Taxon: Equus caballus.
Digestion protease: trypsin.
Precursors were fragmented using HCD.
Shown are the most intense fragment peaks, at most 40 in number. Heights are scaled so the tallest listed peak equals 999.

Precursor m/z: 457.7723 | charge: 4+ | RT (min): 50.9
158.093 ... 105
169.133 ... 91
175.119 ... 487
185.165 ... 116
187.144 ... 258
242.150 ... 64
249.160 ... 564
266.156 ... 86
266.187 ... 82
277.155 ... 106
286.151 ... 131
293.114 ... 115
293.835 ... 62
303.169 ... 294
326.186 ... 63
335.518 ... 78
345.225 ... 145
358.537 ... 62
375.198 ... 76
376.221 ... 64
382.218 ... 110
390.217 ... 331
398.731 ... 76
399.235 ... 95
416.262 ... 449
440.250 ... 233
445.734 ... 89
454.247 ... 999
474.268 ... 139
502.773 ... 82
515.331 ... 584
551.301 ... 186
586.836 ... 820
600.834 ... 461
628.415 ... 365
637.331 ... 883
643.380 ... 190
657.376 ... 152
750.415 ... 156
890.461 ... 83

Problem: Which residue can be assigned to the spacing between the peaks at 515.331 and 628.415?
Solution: Measured gap 113.084 versus residue mass 113.084: a match to leucine or isoleucine (L/I).

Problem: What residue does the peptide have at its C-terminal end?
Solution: Arginine (R).

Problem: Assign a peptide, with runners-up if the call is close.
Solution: RSERLHQPPVIVLQR (99%)

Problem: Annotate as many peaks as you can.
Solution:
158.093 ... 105 y(1)-NH3
169.133 ... 91 ?
175.119 ... 487 y(1)
185.165 ... 116 ?
187.144 ... 258 ?
242.150 ... 64 internal-LQ
249.160 ... 564 ?
266.156 ... 86 ?
266.187 ... 82 ?
277.155 ... 106 ?
286.151 ... 131 y(2)-NH3
293.114 ... 115 ?
293.835 ... 62 ?
303.169 ... 294 b(7)+++
326.186 ... 63 ?
335.518 ... 78 b(8)+++
345.225 ... 145 ?
358.537 ... 62 ?
375.198 ... 76 ?
376.221 ... 64 ?
382.218 ... 110 ?
390.217 ... 331 b(6)++
398.731 ... 76 ?
399.235 ... 95 y(3)-NH3
416.262 ... 449 y(3)
440.250 ... 233 ?
445.734 ... 89 b(7)-NH3++
454.247 ... 999 b(7)++
474.268 ... 139 ?
502.773 ... 82 b(8)++
515.331 ... 584 y(4)
551.301 ... 186 b(9)++
586.836 ... 820 ?
600.834 ... 461 b(10)++
628.415 ... 365 y(5)
637.331 ... 883 ?
643.380 ... 190 ?
657.376 ... 152 b(11)++
750.415 ... 156 ?
890.461 ... 83 b(7)-NH3
Probable co-eluting peptide: YLYEVAR/2 at m/z 457.24, with b(2) 277.155, y(3) 345.225, y(4) 474.268, y(5) 637.331, y(6) 750.415